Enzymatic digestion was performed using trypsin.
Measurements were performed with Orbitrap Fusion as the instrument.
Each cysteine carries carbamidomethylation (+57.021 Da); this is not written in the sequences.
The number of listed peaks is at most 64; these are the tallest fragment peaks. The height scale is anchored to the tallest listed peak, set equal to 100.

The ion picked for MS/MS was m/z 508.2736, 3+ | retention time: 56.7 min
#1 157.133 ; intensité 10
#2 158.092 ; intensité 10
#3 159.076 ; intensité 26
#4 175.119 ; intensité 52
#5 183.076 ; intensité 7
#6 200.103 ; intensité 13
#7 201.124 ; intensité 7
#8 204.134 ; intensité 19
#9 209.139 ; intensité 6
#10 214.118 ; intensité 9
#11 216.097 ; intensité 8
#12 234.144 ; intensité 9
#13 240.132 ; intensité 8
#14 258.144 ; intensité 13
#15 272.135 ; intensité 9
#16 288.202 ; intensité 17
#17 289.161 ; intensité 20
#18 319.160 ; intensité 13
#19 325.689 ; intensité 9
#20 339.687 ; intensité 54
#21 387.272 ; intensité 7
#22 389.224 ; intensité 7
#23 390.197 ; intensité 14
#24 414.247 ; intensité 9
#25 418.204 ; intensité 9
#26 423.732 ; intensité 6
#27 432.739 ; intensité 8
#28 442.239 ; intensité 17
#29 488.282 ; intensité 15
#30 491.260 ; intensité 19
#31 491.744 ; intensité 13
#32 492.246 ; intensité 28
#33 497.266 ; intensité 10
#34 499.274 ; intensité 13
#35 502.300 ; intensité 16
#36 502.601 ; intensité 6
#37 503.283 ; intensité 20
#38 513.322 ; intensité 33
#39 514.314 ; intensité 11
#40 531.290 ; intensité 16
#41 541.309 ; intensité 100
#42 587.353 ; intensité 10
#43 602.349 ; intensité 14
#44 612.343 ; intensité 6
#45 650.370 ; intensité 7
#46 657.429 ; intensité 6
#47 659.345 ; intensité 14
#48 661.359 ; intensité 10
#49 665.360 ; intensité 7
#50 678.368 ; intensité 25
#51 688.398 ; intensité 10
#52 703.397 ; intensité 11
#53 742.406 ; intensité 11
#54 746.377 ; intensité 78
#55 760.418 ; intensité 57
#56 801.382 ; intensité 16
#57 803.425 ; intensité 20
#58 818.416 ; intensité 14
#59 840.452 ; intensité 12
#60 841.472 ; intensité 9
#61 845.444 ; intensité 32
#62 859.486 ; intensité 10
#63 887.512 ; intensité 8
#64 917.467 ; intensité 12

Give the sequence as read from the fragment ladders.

The neutral mass calculated from the precursor m/z 508.2736 and charge 3+ is 1521.799 Da.

Starting from water plus a proton (19.018), the y series reads from the C-terminus:
y1 175.119: +156.101 = R
y2 289.161: +114.042 = N
y3 418.204: +129.043 = E
y4 531.290: +113.086 = L/I
y5 659.345: +128.055 = Q
y6 746.377: +87.032 = S
y7 845.444: +99.067 = V
What is left from the last y ion to MH+: 677.36 = an unread stretch

b ions, from the N-terminus, starting at a proton (1.007):
b2 272.135: +271.128 = a gap that fits D + R (order open)
b4 442.239: +170.104 = a gap that fits A + V, or G + L/I (order open)
b5 541.309: +99.070 = V
b6 678.368: +137.059 = H

Sequence with mass gaps: [gap 271.128][gap 170.104]VHVSQLENR. L stands for leucine or isoleucine, which have the same mass.

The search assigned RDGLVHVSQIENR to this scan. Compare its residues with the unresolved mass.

Gap 271.128 -> RD (271.128)
Gap 170.104 -> GL (170.106)
Calculated mass 1521.801 Da; observed 1521.799 Da.

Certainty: almost certain
Peak annotations: y1-NH3 = 158.09, y1 = 175.12, internal SQ = 216.10, b2 = 272.14, y2 = 289.16, b6++ = 339.69, b7++ = 389.22, a4 = 414.25, y3 = 418.20, b8-H2O++ = 423.73, b8++ = 432.74, b4 = 442.24, parent-NH3+++ = 502.60, y4 = 531.29, b5 = 541.31, a6 = 650.37, y5 = 659.35, b6 = 678.37, y6 = 746.38, y7 = 845.44